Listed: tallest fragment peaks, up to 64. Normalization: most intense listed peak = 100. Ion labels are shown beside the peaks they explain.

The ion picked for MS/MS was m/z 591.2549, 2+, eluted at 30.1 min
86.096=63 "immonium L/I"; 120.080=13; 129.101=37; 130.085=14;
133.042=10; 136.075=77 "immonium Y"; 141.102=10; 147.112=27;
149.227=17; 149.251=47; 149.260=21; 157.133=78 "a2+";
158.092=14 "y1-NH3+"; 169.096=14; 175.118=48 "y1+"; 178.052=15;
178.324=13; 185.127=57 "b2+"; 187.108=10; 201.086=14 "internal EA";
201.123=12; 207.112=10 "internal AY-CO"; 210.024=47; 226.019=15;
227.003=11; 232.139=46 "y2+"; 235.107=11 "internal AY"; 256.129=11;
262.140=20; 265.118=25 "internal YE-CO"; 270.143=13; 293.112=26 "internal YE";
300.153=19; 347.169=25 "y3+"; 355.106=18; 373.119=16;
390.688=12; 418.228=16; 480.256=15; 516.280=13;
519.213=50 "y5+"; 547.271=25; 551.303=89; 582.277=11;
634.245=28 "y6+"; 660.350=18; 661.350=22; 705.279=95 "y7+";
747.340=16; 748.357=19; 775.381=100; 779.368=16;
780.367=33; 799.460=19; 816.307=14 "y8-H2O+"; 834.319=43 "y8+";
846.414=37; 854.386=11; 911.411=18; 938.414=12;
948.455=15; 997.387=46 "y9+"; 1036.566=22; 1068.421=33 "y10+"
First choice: IAYEADGDDGR
Probability correct: 99%
Theoretical neutral mass: 1180.4996 Da
Error: -3.7 ppm
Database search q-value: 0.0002
Neutral mass: 1180.495 Da

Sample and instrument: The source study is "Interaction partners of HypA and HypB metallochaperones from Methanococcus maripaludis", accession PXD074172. Organism of origin: Methanococcus maripaludis. The study identifies proteins that interact with the nickel metallochaperones HypA and HypB in the methanogen Methanococcus maripaludis. Strep-tagged HypA or HypB was overexpressed in M. maripaludis and affinity purified, and co-purifying proteins were identified by LC-MS/MS. Sample conditions: material: Strep-Tactin affinity-purified protein complexes. Peptides were produced with trypsin as the protease. The instrument was Orbitrap Fusion Lumos.